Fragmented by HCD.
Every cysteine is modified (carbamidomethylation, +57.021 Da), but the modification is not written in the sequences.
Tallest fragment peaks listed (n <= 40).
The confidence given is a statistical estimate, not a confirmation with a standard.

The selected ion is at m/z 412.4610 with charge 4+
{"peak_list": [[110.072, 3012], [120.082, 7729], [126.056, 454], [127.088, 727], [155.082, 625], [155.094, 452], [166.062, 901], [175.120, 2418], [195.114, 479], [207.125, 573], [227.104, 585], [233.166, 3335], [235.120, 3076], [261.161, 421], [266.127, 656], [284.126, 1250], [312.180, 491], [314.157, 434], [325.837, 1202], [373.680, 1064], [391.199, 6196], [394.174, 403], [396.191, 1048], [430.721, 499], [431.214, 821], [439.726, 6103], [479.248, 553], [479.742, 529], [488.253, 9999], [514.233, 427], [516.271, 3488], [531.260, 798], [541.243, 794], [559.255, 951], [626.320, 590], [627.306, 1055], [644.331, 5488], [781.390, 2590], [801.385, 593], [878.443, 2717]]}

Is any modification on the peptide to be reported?
None to report.

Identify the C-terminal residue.
That is arginine (R).

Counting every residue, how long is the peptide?
Its length is 15 residues.

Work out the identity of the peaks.
175.120 (y1) | 312.180 (y2) | 516.271 (y4) | 644.331 (y5) | 781.390 (y6) | 391.199 (y6^2+) | 878.443 (y7) | 439.726 (y7^2+) | 488.253 (y8^2+) | 325.837 (y8^3+) | 155.082 (b2) | 284.126 (b3) | 559.255 (b6) | 627.306 (y5-17) | 314.157 (y5-17^2+) | 431.214 (y7-17^2+) | 479.742 (y8-17^2+) | 394.174 (b5-18) | 541.243 (b6-18) | 127.088 (a2) | 531.260 (a6) | 195.114 (int(PP)) | 207.125 (int(PH-28)) | 227.104 (int(PE)) | 233.166 (int(FL-28)) | 235.120 (int(PH)) | 261.161 (int(FL)) | 266.127 (int(HQ)) | 110.072 (immonium H) | 120.082 (immonium F)

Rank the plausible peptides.
GPEGAFLPPHQGFHR
Reliability: highly likely

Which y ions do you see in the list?
y1, y2, y4, y5, y6, y7 and y8.

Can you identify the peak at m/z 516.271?
The signal at m/z 516.271 is annotated y4: the last 4 residues (GFHR), charge 1+.